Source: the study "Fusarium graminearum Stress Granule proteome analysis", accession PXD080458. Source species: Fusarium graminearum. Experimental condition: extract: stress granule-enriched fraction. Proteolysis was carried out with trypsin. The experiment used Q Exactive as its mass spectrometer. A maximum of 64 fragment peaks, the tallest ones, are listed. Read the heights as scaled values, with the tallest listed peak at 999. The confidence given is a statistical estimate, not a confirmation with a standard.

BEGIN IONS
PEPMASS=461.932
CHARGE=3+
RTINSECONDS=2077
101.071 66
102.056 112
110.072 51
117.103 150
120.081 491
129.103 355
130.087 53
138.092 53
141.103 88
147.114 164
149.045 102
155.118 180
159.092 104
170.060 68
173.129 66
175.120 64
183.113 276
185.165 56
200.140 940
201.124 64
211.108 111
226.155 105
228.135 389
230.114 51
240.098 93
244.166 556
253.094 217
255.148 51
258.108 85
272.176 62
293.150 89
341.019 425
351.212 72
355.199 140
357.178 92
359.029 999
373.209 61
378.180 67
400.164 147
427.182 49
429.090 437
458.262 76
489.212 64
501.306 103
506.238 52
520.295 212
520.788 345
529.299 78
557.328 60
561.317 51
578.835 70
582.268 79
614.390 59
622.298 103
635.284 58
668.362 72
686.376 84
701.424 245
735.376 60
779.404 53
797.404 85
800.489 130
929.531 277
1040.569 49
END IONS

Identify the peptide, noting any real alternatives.
- NLVQEVSIKEPK (very strong)

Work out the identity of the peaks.
147.114 = y1; 244.166 = y2; 373.209 = y3; 501.306 = y4; 614.390 = y5; 701.424 = y6; 351.212 = y6^2; 800.489 = y7; 929.531 = y8; 529.299 = y9^2; 578.835 = y10^2; 228.135 = b2; 129.103 = y1-18; 130.087 = y1-17; 226.155 = y2-18; 355.199 = y3-18; 1040.569 = y9-17; 520.295 = y9-18^2; 520.788 = y9-17^2; 211.108 = b2-17; 200.140 = a2; 357.178 = internal VQE; 458.262 = internal SIKE; 101.071 = imm. Q; 102.056 = imm. E

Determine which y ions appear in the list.
y1, y2, y3, y4, y5, y6, y7, y8, y9 and y10.

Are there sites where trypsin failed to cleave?
1 (after K9).